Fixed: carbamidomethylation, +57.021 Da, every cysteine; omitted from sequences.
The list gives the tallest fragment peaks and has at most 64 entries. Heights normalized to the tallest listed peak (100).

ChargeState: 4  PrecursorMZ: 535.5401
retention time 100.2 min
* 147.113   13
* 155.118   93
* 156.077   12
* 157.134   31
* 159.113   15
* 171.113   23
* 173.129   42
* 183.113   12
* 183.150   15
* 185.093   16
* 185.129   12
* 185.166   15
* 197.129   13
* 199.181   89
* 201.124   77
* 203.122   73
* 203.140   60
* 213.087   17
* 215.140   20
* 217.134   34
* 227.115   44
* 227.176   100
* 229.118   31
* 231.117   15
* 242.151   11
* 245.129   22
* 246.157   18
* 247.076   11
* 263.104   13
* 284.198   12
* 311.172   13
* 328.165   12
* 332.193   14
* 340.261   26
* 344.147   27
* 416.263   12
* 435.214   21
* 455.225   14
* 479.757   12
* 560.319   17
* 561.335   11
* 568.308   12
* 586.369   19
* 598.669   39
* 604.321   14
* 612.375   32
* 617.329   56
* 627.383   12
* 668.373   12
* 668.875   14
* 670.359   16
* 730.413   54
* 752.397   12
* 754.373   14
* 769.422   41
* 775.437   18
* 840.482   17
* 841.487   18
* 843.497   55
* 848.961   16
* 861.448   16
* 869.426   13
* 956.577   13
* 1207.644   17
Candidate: VMDPFTIKPLDKDAIVEHA
Estimated confidence: 99%
Alternative assignments: nothing close
Mass error: +10.8 ppm; Matched intensity: 19%; From protein: transketolase (NEMVEDRAFT_v1g162417, A7RT86); Residues: 535-553; Protein's organism: Nematostella vectensis; Precursor neutral mass: 2138.131 Da; Residues whose order the peaks leave open: V1-M2, T6-I7, P9-K12, D13-A14, V16-E17, H18-A19
Marked peaks:
y2: 227.115
y4: 455.225
y5: 568.308
y7: 754.373
y11: 1207.644
y11++: 604.321
y12++: 668.373
y14++: 775.437
y15++: 848.961
y16+++: 598.669
b2: 231.117
y6-H2O++: 311.172
a2: 203.122
y12++ iso1: 668.875

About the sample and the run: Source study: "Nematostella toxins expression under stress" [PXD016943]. Source species: Nematostella vectensis. The sample: material: whole polyps (3 females pooled); strain: North Carolina population; treatment: control (20 °C, normal conditions). The digestion used trypsin. Peptides were fragmented with HCD and the spectra were recorded on Q Exactive.